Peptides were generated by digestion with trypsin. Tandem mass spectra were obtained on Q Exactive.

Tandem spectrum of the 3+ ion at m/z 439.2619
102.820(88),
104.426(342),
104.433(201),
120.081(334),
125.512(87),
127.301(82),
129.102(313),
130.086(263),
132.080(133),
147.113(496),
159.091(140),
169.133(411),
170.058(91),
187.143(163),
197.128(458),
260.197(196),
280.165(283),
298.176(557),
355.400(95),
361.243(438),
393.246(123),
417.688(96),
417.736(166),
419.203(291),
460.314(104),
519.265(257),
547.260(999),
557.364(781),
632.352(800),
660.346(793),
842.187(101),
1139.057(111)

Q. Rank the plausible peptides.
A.
1) FRDQIVPVTLK 0.99

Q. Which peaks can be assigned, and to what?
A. 547.26 b(4), 632.35 a(5), 660.35 b(5), 557.36 y(5), 298.18 int PVT, 147.11 y(1), 197.13 int VP, 361.24 y(3), 169.13 int VP-CO, 120.08 immonium F, 129.10 y(1)-H2O, 419.20 b(3), 280.17 int PVT-H2O, 130.09 y(1)-NH3, 519.27 a(4), 260.20 y(2), 460.31 y(4)

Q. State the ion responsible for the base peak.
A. The peak at m/z 547.260 is assigned to b(4), which represents the first 4 residues (FRDQ), charge 1+.

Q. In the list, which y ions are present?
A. y1, y2, y3, y4 and y5.

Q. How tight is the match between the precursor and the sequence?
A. The calculated m/z comes out at 439.2626, for an error of -1.6 ppm.

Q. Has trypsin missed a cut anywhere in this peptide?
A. 1 altogether: after R2.